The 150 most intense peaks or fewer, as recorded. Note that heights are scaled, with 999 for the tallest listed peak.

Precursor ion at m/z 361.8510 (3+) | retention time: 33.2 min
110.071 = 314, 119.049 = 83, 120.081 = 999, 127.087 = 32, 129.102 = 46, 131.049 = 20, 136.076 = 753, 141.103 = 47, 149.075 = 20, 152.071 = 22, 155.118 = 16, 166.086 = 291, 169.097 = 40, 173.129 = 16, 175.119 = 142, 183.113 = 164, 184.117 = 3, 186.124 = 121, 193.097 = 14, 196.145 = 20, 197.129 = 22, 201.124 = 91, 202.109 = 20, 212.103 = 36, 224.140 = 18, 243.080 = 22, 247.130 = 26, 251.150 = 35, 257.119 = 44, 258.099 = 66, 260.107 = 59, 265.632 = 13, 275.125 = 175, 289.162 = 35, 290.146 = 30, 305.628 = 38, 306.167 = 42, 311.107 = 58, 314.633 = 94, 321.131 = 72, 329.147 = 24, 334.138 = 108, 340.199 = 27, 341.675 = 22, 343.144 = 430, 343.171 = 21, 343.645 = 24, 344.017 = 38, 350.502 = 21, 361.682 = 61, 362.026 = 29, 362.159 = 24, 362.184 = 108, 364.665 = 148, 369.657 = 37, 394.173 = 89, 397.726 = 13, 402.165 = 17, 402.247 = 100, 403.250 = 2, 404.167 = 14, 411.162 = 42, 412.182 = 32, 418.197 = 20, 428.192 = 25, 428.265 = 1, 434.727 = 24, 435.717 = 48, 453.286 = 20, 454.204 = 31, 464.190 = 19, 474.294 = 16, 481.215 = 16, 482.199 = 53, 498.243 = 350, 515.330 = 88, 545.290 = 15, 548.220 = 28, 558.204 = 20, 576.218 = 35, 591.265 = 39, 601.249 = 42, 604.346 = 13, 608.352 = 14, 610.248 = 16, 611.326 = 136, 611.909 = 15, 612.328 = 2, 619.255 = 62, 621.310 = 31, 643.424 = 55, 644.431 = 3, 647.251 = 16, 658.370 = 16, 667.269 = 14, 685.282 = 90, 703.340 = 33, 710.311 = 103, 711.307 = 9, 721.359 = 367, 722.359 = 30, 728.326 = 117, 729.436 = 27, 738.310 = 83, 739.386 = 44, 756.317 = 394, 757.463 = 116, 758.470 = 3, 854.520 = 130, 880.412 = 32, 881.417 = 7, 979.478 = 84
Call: NVMQIHADR
Posterior probability: 99%
PTMs: none | Calculated mass: 1082.5291 Da | Mass error: +1.9 ppm | Bonds covered: 6 of 8 | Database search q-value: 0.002 | Source protein: E3 ubiquitin-protein ligase HECTD1 (HECTD1, Q9ULT8) | Position in protein: 2147-2155 | Taxon: Homo sapiens | Observed mass: 1082.531 Da | Order not fixed by the main ion series: N1-V2, H6-A7
Peak identities: y4 = 498.243, imm H = 110.071, y1 = 175.119, y5 = 611.326, a2 = 186.124, y7++ = 435.717, y6 = 739.386, y5++ = 306.167, y2 = 290.146, y3-H2O = 343.171, y4-NH3 = 481.215, y5 13C = 612.328

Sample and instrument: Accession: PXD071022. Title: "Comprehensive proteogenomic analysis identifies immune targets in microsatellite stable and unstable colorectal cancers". Biological source: Homo sapiens. Recorded for this sample: material: primary tumor tissue (colon); clinical group: colorectal adenocarcinoma; extract: HLA class I peptides (W6/32 immunoprecipitation). Proteolytic digestion was not part of the sample preparation. The instrument used was Orbitrap Ascend.